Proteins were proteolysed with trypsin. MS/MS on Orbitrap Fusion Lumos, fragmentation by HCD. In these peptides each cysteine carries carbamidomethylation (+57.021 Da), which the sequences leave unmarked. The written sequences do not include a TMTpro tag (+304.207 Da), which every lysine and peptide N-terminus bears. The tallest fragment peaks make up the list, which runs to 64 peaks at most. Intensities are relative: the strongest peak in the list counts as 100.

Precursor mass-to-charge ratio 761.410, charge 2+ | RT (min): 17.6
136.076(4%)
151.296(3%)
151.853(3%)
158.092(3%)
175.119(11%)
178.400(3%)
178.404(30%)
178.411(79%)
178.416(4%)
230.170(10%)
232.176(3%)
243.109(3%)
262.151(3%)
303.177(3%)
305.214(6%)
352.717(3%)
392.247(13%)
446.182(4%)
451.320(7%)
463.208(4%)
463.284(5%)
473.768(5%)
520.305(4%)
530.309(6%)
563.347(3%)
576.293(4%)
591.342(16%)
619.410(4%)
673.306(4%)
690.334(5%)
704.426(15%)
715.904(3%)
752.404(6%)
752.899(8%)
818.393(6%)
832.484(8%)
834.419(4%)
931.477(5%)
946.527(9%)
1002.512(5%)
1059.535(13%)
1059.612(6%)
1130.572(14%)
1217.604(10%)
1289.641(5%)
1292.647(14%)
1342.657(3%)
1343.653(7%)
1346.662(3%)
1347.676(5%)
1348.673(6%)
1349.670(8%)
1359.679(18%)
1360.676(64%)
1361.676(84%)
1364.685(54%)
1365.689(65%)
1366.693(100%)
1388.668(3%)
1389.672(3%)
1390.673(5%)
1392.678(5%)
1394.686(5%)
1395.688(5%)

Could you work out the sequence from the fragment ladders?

The neutral mass of the precursor (m/z 761.410, 2+) is 1520.805 Da.

y ladder (C-terminus first), start = water + proton (19.018):
y1 175.119: +156.101 = R
y ion 303.177: +128.058 = a gap that fits Q, or A + G (order open)
y ion 463.208: +160.031 = C(+57.02)
y ion 576.293: +113.085 = L/I
y ion 690.334: +114.041 = N
y ion 818.393: +128.059 = Q
y ion 931.477: +113.084 = L/I
y ion 1002.512: +71.035 = A
y ion 1059.535: +57.023 = G
y ion 1130.572: +71.037 = A
Gap from the last y ion to MH+: 391.24 = S with the terminal +304.21

b-ion ladder, read starting at the N-terminus, from a single proton (1.007):
b1 392.247: +391.240 = S with the terminal +304.21
b2 463.284: +71.037 = A
b3 520.305: +57.021 = G
b4 591.342: +71.037 = A
b5 704.426: +113.084 = L/I
b6 832.484: +128.058 = Q
b7 946.527: +114.043 = N
b8 1059.612: +113.085 = L/I

The steps fix SAGALQNLC<gap 128.058>R, where a mass stands for residues that they leave open. L = Leu or Ile.

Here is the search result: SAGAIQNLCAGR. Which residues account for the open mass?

- AG: calculated 128.059, observed 128.058
The whole peptide comes to 1520.805 Da, against 1520.805 measured.

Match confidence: 99%
Fragment annotation:
b(4)	591.342
b(5)	704.426
y(11)	1130.572
y(10)	1059.535
b(1)	392.247
y(1)	175.119
b(7)	946.527
precursor-NH3^2	752.899
b(6)	832.484
y(7)	818.393
tag ion	305.214
precursor-H2O^2	752.404
b(8)	1059.612
y(9)	1002.512
b(2)	463.284
y(8)	931.477
y(6)	690.334
b(3)	520.305
y(4)	463.208
y(5)	576.293
y(6)-NH3	673.306
y(4)-NH3	446.182
y(1)-NH3	158.092
y(3)	303.177
a(4)	563.347